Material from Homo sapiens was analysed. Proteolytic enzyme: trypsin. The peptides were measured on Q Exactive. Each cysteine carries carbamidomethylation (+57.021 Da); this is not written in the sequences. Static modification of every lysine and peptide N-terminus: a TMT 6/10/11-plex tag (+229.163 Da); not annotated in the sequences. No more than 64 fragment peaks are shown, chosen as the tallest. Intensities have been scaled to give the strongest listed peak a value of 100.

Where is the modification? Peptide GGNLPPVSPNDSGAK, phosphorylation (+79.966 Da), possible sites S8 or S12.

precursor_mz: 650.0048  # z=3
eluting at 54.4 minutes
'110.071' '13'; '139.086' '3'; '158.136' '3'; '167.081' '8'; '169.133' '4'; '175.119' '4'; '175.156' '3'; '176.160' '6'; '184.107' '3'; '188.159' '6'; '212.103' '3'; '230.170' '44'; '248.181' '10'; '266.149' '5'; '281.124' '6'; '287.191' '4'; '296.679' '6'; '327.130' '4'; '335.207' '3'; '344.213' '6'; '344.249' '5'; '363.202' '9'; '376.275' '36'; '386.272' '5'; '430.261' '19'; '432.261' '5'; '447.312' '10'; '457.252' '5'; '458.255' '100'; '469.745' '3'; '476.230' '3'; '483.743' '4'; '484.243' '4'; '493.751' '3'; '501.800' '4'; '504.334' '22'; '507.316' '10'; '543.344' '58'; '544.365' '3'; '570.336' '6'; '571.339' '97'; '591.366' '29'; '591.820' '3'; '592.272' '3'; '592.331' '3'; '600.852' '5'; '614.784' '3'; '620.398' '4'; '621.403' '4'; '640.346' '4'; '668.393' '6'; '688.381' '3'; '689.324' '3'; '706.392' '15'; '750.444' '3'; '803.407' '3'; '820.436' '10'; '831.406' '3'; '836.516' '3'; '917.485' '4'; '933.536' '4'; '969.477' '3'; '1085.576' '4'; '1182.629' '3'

It sits on S8: GGNLPPVS[Phospho]PNDSGAK. Take y4 at 591.366, y5 at 706.392 and y6 at 820.436: this evidence fits S8 and not S12.

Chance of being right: 0.99
Fragment assignments: y1 = 376.275, y2 = 447.312, y3 = 504.334, y4 = 591.366, y5 = 706.392, y6 = 820.436, y7 = 917.485, y14++ = 831.406, b1 = 287.191, b2 = 344.213, b3 = 458.255, b4 = 571.339, b5 = 668.393, y5-H2O = 688.381, y6-NH3 = 803.407, y9-H3PO4 = 1085.576, y10-H3PO4 = 1182.629, y10-H3PO4++ = 591.820, y11-H3PO4++ = 640.346, b8-H3PO4 = 933.536, a3 = 430.261, a4 = 543.344, PN-CO internal = 184.107, PN internal = 212.103, PND internal = 327.130, intact tag = 230.170